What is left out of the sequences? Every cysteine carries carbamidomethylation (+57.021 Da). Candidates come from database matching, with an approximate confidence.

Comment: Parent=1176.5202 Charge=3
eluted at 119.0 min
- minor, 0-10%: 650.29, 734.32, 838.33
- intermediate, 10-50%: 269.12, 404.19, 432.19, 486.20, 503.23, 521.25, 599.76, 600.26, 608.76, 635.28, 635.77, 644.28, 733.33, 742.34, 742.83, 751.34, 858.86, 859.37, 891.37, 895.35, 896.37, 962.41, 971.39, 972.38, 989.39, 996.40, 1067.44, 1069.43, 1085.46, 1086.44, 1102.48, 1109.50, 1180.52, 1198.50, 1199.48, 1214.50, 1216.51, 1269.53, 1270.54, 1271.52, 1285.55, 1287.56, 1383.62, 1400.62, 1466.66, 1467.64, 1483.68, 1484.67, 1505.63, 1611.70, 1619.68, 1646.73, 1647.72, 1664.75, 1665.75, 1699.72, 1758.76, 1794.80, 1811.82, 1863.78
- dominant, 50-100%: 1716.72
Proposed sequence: QTFSGHESDINAITYFPNGYAFATGSDDATCR[Methyl]
Estimated probability: 40%
Competing matches: QTFSGHESDINAITYFPNGYAFATGSD[Methyl]DATCR (confidence 25%); QTFSGHESDINAITYFPNGYAFATGSDD[Methyl]ATCR (confidence 25%)
The fragments leave the site open.
Protein match: Guanine nucleotide-binding protein subunit beta (MEDL_43273, A0A8S3TNI9)
Position in protein: 233-264
Protein's organism: Mytilus edulis
Interpreted peaks (first sequence):
y4	521.25
y7 +SDD	838.33
y8 +G	895.35
y9 +T	996.40
y10 +A	1067.44
y11 +F	1214.50
y12 +A	1285.55
y14 +GY	1505.63
y15 +N	1619.68
y16 +P	1716.72
y16^2	858.86
y17 +F	1863.78
b9	989.39
b10 +I	1102.48
b11 +N	1216.51
b11^2	608.76
b12 +A	1287.56
b12^2	644.28
b13 +I	1400.62
b14^2 +T	751.34
b15 +Y	1664.75
b16 +F	1811.82
y16-17	1699.72
b5-18	503.23
b9-18	971.39
b9-17	972.38
b9-18^2	486.20
b10-17	1085.46
b11-18	1198.50
b11-17	1199.48
b11-18^2	599.76
b11-17^2	600.26
b12-18	1269.53
b12-17	1270.54
b12-18^2	635.28
b12-17^2	635.77
b13-17	1383.62
b14-18	1483.68
b14-17	1484.67
b14-18^2	742.34
b14-17^2	742.83
b15-18	1646.73
b15-17	1647.72
b16-17	1794.80
PNG internal	269.12
PNGY internal	432.19
PNGYAF internal	650.29
y16^2 isotope	859.37
b15 isotope	1665.75

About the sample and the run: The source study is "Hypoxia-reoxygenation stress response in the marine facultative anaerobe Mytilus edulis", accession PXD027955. Sample from Mytilus edulis. Conditions of this sample: material: digestive gland mitochondria; extract: phosphoprotein enrichment; treatment: hypoxia-reoxygenation (10 min anoxia, 15 min reoxygenation). Protein digestion was performed with trypsin. Note that the instrument was Q Exactive.